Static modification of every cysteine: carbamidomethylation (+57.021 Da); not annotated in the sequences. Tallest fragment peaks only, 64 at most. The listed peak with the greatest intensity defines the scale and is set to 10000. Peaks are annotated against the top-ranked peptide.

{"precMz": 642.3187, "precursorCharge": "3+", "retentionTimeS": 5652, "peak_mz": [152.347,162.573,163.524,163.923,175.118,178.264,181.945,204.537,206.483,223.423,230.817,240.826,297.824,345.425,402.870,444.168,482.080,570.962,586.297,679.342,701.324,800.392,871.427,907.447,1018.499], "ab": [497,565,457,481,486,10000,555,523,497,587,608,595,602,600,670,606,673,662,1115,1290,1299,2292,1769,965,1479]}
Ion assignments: 175.118 [y1] | 586.297 [y4] | 701.324 [y5] | 800.392 [y6] | 871.427 [y7] | 1018.499 [y8] | 679.342 [b6] | 907.447 [b8]
Interpretation: QQPPDLVEFAVDYFTR [fairly confident]
PTMs: none
Calculated monoisotopic mass: 1923.9367 Da
Precursor error: -1.2 ppm
Matched intensity: 36%
Bonds covered: 7 of 15
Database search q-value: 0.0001
Protein match: cAMP-dependent protein kinase type II-alpha regulatory subunit (PRKAR2A, A0A096N538)
Position in protein: 24-39

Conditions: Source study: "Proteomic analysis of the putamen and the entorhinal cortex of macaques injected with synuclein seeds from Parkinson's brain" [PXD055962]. Sample conditions: organism: Papio (baboon). The digesting enzyme was trypsin. Instrument: Orbitrap Fusion Lumos, HCD.